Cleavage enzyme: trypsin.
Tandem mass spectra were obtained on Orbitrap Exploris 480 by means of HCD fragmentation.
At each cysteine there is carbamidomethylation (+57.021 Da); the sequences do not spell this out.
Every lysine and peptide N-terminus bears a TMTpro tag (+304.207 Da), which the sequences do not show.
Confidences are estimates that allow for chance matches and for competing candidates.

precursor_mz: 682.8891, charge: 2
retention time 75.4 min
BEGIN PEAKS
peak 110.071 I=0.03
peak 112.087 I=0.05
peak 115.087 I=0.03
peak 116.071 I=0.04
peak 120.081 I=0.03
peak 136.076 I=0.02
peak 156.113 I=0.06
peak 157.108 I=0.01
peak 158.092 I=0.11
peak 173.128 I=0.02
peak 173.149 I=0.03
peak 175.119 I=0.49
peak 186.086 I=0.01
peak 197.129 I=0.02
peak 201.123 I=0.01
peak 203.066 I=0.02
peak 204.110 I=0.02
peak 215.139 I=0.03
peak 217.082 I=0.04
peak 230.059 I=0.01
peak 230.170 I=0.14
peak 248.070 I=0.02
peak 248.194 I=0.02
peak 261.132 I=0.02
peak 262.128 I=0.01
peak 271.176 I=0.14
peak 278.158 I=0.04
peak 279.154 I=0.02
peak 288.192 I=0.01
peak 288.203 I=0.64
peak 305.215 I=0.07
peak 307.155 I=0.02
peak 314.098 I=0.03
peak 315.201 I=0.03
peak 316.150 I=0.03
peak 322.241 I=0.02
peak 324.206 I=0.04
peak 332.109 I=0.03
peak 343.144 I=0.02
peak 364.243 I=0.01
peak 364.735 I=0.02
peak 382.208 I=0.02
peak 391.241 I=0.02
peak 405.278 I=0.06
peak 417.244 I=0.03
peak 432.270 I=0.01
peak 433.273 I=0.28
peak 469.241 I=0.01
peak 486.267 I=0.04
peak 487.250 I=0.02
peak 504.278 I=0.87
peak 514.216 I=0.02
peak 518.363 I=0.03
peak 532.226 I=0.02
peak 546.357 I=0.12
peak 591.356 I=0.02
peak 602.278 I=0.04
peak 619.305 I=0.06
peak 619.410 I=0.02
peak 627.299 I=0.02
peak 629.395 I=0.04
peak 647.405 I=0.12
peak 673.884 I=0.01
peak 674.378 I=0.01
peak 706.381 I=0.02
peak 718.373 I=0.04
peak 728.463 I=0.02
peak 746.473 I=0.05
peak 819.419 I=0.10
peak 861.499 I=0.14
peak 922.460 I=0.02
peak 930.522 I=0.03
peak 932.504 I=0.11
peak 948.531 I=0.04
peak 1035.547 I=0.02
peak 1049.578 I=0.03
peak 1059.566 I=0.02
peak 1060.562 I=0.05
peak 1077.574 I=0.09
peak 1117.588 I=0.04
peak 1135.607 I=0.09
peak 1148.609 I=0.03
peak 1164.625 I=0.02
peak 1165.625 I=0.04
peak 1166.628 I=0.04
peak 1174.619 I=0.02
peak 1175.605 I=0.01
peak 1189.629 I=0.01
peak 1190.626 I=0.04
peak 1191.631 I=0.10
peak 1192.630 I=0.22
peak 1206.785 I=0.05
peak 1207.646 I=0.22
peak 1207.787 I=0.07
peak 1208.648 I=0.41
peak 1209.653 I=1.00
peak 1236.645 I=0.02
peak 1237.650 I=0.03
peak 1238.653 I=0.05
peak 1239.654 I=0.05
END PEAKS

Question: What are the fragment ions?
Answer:
112.087 Imm-R-NH3
157.108 y1-H2O
158.092 y1-NH3
173.128 internal TV-CO
175.119 y1
197.129 internal IT-H2O
201.123 internal TV
203.066 internal DS
215.139 internal IT
217.082 internal SE
271.176 y2-NH3
288.203 y2
305.215 cleaved tag
314.098 internal DSE-H2O
316.150 internal TVD
332.109 internal DSE
405.278 a1
417.244 y3
433.273 b1
486.267 y4-H2O
487.250 y4-NH3
504.278 y4
518.363 a2
546.357 b2
602.278 y5-NH3
619.305 y5
619.410 a3
629.395 b3-H2O
647.405 b3
673.884 precursor-H2O++
674.378 precursor-NH3++
718.373 y6
728.463 b4-H2O
746.473 b4
819.419 y7
861.499 b5
930.522 b6-H2O
932.504 y8
948.531 b6
1049.578 a7
1059.566 b7-H2O
1077.574 b7

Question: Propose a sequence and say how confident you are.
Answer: QITVDSEIR
Match probability: 99%

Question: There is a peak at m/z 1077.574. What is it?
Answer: It is b7 at m/z 1077.574: the first 7 residues (QITVDSE), charge 1+.

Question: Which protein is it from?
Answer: Dystrophin (DMD, P11532), residues 713 to 721.

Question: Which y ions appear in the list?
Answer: y1, y2, y3, y4, y5, y6, y7 and y8.